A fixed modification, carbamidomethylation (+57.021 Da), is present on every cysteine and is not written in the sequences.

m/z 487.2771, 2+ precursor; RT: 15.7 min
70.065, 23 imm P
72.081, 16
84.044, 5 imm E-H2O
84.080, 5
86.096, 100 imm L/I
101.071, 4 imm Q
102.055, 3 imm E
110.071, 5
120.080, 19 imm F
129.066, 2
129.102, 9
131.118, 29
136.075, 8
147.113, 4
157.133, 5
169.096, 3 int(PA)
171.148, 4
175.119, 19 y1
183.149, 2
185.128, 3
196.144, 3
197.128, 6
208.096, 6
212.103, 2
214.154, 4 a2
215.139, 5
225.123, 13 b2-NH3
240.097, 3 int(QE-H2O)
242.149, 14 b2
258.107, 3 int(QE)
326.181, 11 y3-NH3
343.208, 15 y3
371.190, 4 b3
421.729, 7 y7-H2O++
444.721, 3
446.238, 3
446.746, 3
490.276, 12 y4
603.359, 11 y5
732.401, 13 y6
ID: LQEIFPAR (99%)
Elemental formula: C45H72N12O12
Calculated monoisotopic mass: 972.5393 Da
Precursor mass error: +0.4 ppm
Intensity explained: 70%
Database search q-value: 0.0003
Precursor neutral mass: 972.540 Da
Order not shown by the fragments: L1-Q2, P6-A7

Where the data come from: Digest: trypsin. Spectra from Q Exactive, fragmentation method HCD.